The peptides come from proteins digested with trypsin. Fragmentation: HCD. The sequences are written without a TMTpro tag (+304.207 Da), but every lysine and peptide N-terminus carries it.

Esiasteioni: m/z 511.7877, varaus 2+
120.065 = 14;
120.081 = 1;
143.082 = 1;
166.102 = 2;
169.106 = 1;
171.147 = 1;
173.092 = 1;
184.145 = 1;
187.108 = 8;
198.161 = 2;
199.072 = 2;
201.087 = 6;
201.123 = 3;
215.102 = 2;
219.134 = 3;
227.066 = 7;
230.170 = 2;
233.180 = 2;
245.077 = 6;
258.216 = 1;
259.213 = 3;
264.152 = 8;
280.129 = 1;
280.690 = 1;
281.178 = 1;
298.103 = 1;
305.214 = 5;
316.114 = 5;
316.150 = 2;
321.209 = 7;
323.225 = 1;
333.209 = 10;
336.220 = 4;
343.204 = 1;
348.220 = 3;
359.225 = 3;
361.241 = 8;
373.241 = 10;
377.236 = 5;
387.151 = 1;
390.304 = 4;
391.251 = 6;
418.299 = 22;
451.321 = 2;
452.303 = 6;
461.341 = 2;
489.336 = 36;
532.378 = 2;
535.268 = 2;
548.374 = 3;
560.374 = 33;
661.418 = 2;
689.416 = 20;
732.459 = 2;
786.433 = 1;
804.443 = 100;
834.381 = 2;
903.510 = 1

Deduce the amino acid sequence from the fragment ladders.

For the precursor at m/z 511.7877 in charge state 2+, the neutral mass is 1021.561 Da.

b ions read from the N-terminal end; the starting point is a proton (1.007):
b1 418.299: +417.292 = L/I with the terminal +304.21
b2 489.336: +71.037 = A
b3 560.374: +71.038 = A
b4 689.416: +129.042 = E
b5 804.443: +115.027 = D
b6 903.510: +99.067 = V
From the final b ion to the full peptide (MH+, water subtracted): 101.05 = T

The spectrum matches LAAEDVT, whose calculated mass is 1021.562 Da. The steps do not tell L from I, so the letters chosen there are not shown by the ladders.

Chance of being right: 99%
Fragment annotation:
120.065 y(1)
143.082 AA internal
173.092 AE-CO internal
187.108 DV-CO internal
201.087 AE internal
201.123 y(2)-H2O
215.102 DV internal
219.134 y(2)
227.066 ED-H2O internal
245.077 ED internal
298.103 AED-H2O internal
305.214 intact tag
316.114 AED internal
316.150 y(3)-H2O
387.151 AAED internal
390.304 a(1)
418.299 b(1)
461.341 a(2)
489.336 b(2)
532.378 a(3)
560.374 b(3)
661.418 a(4)
689.416 b(4)
786.433 b(5)-H2O
804.443 b(5)
903.510 b(6)